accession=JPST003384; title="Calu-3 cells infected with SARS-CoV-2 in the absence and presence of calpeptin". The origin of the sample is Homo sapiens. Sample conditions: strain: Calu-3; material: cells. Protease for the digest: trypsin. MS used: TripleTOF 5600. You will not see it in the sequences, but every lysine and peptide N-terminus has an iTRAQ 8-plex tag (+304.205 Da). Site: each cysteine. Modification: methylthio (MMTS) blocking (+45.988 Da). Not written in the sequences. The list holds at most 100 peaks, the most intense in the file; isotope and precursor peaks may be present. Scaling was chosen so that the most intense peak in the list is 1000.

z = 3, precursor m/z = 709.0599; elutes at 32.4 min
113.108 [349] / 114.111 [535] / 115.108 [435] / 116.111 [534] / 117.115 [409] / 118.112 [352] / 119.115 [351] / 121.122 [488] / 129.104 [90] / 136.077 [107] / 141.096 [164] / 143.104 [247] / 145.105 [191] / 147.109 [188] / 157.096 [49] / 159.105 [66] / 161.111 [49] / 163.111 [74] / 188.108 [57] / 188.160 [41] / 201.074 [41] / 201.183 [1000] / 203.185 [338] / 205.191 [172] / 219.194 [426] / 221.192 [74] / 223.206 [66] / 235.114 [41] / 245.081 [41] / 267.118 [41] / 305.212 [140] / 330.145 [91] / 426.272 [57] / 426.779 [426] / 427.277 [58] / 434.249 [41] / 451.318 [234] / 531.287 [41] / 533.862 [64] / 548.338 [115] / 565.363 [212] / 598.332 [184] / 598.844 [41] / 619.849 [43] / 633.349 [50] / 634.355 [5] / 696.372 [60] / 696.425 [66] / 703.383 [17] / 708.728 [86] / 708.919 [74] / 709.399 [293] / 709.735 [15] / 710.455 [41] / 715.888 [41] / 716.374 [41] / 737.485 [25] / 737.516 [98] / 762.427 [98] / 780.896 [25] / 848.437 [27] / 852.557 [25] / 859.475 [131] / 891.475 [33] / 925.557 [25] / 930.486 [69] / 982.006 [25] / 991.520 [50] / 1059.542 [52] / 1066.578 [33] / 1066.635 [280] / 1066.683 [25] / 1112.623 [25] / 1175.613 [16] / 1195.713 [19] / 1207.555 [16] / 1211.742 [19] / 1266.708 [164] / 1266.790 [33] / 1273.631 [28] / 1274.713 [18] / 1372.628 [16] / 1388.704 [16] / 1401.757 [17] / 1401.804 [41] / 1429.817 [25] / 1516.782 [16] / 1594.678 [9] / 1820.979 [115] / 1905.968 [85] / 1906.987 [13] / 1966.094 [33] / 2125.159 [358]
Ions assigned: 113.11: reporter ion; 114.11: reporter ion; 115.11: reporter ion; 116.11: reporter ion; 117.12: reporter ion; 118.11: reporter ion; 119.12: reporter ion; 121.12: reporter ion; 136.08: immonium Y; 305.21: cleaved tag; 426.78: b2 2+; 427.28: b2 2+ iso1; 451.32: y1; 548.34: y2-NH3; 565.36: y2; 598.33: b5 2+; 703.38: parent-NH3 3+; 737.52: b1; 852.56: b2; 859.48: y4; 930.49: y5; 1059.54: y6; 1066.64: b4; 1266.71: b6; 1273.63: y8; 2125.16: parent
Proposed peptide: KDVDEAYMNK (0.99)
Chemical formula: C72[13C]21H153N22[15N]3O28S | Calculated mass: 2124.1653 Da | Precursor mass error: -3.5 ppm | Intensity explained: 53% | Source protein: Keratin, type II cytoskeletal 8 (KRT8, P05787) | Protein's organism: Homo sapiens | Observed mass: 2124.158 Da